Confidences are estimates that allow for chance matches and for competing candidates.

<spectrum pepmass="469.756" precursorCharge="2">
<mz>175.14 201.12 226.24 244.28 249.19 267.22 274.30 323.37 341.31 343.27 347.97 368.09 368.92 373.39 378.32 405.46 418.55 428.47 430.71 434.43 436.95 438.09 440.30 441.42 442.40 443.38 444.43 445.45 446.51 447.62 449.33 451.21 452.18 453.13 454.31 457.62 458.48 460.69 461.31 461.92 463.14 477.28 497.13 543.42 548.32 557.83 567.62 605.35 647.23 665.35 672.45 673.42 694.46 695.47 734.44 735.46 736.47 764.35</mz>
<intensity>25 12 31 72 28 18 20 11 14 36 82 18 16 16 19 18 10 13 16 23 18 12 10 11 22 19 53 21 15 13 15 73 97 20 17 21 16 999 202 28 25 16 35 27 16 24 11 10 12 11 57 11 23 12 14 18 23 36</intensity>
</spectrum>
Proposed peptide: EHEVAVVR (99%)
Cleavages seen: 4 of 7
Fragment ions: y1 at 175.14, b2-H2O at 249.19, y4 at 444.43, y4 M+1 at 445.45, p-H2O 2+ at 460.69, y5 at 543.42, y6 at 672.45, y6 M+1 at 673.42, a7 at 736.47, b7 at 764.35

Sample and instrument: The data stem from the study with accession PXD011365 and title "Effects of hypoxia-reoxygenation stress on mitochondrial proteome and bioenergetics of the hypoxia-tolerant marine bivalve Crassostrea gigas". The sample comes from Magallana gigas. The sample: material: gill mitochondria; extract: phosphoprotein-enriched mitochondrial proteins. Proteins were proteolysed with trypsin. The fragment scans are low resolution (about ±0.5 m/z).